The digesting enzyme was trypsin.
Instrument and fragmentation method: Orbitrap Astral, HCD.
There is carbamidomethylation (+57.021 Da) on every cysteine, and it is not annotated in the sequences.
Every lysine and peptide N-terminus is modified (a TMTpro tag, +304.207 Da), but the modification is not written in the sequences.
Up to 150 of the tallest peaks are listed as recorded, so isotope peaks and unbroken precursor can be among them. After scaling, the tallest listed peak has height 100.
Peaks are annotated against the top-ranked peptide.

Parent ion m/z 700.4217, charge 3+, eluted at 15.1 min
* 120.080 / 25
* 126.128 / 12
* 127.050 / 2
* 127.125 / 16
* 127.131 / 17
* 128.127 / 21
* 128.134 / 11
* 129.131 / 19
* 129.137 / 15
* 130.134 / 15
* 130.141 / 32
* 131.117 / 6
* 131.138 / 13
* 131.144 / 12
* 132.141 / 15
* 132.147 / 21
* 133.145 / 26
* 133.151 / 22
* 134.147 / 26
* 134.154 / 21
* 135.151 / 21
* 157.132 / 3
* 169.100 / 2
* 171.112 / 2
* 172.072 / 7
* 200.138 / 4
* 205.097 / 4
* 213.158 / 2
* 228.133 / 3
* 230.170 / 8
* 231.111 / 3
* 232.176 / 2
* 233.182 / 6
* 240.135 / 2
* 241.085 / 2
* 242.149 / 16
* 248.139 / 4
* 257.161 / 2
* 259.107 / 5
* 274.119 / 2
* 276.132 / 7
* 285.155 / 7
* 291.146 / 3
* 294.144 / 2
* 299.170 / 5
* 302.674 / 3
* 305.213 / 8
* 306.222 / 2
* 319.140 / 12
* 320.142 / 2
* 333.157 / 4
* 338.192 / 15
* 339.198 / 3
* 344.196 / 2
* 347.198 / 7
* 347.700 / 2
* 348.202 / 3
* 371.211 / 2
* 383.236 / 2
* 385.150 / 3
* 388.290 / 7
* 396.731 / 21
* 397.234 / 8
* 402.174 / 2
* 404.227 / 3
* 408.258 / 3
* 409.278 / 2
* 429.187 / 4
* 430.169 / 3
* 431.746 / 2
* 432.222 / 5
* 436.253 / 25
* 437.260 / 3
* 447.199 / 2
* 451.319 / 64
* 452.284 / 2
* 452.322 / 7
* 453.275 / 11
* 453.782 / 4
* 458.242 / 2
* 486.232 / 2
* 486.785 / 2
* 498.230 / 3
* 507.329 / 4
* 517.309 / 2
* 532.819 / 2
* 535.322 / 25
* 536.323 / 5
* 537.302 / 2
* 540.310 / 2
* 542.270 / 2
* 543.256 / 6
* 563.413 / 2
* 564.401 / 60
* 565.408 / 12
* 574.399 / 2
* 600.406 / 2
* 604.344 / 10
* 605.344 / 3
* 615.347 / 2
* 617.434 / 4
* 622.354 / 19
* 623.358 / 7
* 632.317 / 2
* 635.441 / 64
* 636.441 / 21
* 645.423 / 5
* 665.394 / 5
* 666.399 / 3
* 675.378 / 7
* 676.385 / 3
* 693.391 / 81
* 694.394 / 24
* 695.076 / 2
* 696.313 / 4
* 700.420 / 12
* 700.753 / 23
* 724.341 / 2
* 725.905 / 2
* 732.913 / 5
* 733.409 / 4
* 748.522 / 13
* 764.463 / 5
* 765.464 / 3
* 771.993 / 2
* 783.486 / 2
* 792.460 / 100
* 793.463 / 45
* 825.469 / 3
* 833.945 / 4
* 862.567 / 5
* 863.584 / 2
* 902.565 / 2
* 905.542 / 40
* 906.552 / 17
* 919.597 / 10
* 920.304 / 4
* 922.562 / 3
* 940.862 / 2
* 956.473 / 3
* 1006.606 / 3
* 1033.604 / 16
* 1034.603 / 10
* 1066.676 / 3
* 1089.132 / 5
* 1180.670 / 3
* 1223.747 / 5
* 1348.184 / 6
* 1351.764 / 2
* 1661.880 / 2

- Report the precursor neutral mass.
  Neutral mass = 3 × (m/z − 1.00728) = 2098.243 Da.

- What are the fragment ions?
  451.319 is y1 +K; 564.401 is y2 +L; 635.441 is y3 +A; 748.522 is y4 +I; 862.567 is y5 +N; 919.597 is y6 +G; 436.253 is b1 +M; 535.322 is b2 +V; 622.354 is b3 +S; 693.391 is b4 +A; 792.460 is b5 +V; 905.542 is b6 +L; 1033.604 is b7 +Q; 1180.670 is b8 +F; 617.434 is y3-H2O; 902.565 is y6-NH3; 517.309 is b2-H2O; 604.344 is b3-H2O; 675.378 is b4-H2O; 408.258 is a1; 507.329 is a2; 665.394 is a4; 764.463 is a5; 700.420 is parent+++; 171.112 is int. AV; 172.072 is int. GN; 200.138 is int. NI-CO; 205.097 is int. FG; 213.158 is int. VL; 228.133 is int. NI; 242.149 is int. LQ; 248.139 is int. QF-CO; 276.132 is int. QF; 285.155 is int. GNI; 299.170 is int. NIA; 319.140 is int. FGN; 333.157 is int. QFG; 432.222 is int. FGNI; 447.199 is int. QFGN; 120.080 is imm. F; 305.213 is whole tag; 126.128 is reporter; 127.125 is reporter; 127.131 is reporter; 128.127 is reporter; 128.134 is reporter; 129.131 is reporter; 129.137 is reporter; 130.134 is reporter; 130.141 is reporter; 131.138 is reporter; 131.144 is reporter; 132.141 is reporter; 132.147 is reporter; 133.145 is reporter; 133.151 is reporter; 134.147 is reporter; 134.154 is reporter; 135.151 is reporter; 320.142 is int. FGN M+1; 437.260 is b1 M+1; 452.322 is y1 M+1; 536.323 is b2 M+1; 565.408 is y2 M+1; 605.344 is b3-H2O M+1; 623.358 is b3 M+1; 636.441 is y3 M+1; 666.399 is a4 M+1; 676.385 is b4-H2O M+1; 694.394 is b4 M+1; 700.753 is parent+++ M+1; 765.464 is a5 M+1; 793.463 is b5 M+1; 906.552 is b6 M+1; 1034.603 is b7 M+1

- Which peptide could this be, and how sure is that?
  MVSAVLQFGNIALK
Confidence: 99%

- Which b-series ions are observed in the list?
  b1, b2, b3, b4, b5, b6, b7 and b8.

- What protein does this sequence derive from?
  Myosin-14 (MYH14, Q7Z406), residues 368 to 381.

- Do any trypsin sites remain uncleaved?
  Zero missed sites.

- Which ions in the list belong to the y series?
  y1, y2, y3, y4, y5 and y6.